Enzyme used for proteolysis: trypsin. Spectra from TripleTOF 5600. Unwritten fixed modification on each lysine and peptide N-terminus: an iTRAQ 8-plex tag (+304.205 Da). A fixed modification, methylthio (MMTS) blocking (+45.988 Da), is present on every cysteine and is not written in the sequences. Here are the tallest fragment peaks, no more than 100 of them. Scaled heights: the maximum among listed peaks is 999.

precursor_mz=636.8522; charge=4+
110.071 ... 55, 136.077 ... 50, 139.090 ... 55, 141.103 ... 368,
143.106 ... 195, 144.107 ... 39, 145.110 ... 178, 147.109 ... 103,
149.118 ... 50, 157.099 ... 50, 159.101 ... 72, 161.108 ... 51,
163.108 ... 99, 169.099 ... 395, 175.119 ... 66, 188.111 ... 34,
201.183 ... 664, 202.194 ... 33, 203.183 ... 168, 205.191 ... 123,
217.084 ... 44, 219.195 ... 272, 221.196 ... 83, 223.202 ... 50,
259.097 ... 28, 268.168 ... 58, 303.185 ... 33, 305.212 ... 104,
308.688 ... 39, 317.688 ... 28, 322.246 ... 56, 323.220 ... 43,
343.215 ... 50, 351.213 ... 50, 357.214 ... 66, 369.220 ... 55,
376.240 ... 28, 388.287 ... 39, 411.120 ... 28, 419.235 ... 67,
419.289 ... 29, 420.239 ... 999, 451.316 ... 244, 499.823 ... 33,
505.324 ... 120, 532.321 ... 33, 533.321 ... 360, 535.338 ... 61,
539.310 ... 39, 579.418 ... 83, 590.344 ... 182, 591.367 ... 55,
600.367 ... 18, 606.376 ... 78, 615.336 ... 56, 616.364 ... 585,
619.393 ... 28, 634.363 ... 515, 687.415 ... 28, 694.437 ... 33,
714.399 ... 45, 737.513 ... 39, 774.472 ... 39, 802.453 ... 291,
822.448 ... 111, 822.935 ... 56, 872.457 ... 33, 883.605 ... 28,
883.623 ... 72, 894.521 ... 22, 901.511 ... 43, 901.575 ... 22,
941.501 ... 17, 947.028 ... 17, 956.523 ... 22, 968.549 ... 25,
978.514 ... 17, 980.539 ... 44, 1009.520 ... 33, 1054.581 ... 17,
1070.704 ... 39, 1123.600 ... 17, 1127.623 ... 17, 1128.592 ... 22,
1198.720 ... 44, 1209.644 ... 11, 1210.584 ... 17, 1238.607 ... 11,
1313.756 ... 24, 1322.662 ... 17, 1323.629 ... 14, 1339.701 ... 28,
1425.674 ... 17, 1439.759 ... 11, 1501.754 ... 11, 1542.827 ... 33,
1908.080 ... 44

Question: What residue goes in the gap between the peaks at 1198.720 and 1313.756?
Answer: The gap equals 115.036 and corresponds to aspartate (D), which has a residue mass of 115.027.

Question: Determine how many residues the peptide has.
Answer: 15 residues long.

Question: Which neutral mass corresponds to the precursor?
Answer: The neutral mass is 2543.380 Da, from (m/z − 1.00728) × 4.

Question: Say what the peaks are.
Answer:
| m/z | ion |
|---|---|
| 305.212 | cleaved tag |
| 420.239 | b1 |
| 451.316 | y1 |
| 499.823 | y3^2 |
| 505.324 | a2 |
| 533.321 | b2 |
| 535.338 | y4^2 |
| 606.376 | a3 |
| 616.364 | b3-H2O |
| 634.363 | b3 |
| 714.399 | y7^2 |
| 802.453 | b5 |
| 822.448 | y9^2 |
| 883.623 | y2 |
| 947.028 | y12-H2O^2 |
| 1054.581 | y14-NH3^2 |
| 1198.720 | y5 |
| 1313.756 | y6 |
| 1542.827 | y8 |

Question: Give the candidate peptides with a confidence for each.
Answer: DLTPAVTDNDEADKK (confidence 99%)